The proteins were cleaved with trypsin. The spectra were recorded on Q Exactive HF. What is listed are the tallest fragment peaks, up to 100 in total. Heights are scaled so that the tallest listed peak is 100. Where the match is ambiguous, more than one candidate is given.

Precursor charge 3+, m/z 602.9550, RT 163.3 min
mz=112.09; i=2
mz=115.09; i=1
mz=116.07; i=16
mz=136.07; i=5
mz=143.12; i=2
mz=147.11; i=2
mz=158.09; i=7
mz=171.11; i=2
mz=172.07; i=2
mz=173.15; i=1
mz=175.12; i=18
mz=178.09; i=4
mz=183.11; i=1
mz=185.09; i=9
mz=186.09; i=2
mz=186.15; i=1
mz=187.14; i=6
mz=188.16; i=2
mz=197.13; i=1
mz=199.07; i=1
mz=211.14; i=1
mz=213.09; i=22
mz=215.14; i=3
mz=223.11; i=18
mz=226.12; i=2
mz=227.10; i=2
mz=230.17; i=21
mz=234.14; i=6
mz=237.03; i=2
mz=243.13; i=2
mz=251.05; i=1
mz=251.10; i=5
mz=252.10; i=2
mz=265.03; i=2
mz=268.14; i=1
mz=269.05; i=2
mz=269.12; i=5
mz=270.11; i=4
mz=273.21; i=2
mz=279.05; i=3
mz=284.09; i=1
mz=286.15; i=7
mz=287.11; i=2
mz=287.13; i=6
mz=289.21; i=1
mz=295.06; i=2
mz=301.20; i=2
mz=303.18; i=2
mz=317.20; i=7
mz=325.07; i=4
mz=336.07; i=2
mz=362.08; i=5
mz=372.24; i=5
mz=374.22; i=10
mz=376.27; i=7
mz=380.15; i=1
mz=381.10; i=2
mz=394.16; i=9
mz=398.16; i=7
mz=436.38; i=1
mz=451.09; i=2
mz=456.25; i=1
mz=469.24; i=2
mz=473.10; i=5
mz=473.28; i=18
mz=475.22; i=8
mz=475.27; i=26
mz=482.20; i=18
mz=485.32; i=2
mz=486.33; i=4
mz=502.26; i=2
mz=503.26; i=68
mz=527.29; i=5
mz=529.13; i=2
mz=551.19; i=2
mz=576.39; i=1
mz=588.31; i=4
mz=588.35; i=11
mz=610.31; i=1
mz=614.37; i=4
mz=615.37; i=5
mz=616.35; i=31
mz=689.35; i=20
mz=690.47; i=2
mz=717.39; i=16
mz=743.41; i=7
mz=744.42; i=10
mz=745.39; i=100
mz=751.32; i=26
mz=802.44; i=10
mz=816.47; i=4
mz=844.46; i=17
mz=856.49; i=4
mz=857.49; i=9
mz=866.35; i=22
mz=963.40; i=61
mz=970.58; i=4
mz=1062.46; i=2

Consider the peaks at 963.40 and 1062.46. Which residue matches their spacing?
The residue mass of valine (V) is 99.07, which matches the gap of 99.06.

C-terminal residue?
R, arginine.

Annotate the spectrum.
mz,ion
175.12,y1 +R
303.18,y2 +Q
473.28,y4 +GL
751.32,y6 +C(mmts)E
866.35,y7 +D
963.40,y8 +P
482.20,y8^2
1062.46,y9 +V
317.20,b1 +(tmt)-S
374.22,b2 +G
503.26,b3 +E
616.35,b4 +L
745.39,b5 +E
844.46,b6 +V
158.09,y1-NH3
286.15,y2-NH3
456.25,y4-NH3
289.21,a1
475.27,a3
588.35,a4
717.39,a5
816.47,a6
143.12,int GL-CO
171.11,int GL
185.09,int PD-CO
197.13,int VP
213.09,int PD
215.14,int EL-CO
237.03,int DC(mmts)-CO
243.13,int EL
251.05,int C(mmts)E-CO
265.03,int DC(mmts)
279.05,int C(mmts)E
336.07,int C(mmts)EG
362.08,int PDC(mmts)
451.09,int DC(mmts)EG
112.09,R-NH3 immonium
230.17,cleaved tag

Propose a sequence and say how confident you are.
(tmt)-SGELEVPDC(mmts)EGLQR
Confidence: high, 99%

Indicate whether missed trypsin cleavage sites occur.
None were missed.

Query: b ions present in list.
b1, b2, b3, b4, b5 and b6.

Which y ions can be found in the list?
y1, y2, y4, y6, y7, y8 and y9.

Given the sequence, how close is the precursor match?
The theoretical m/z is 602.9570, which gives an error of -3.3 ppm.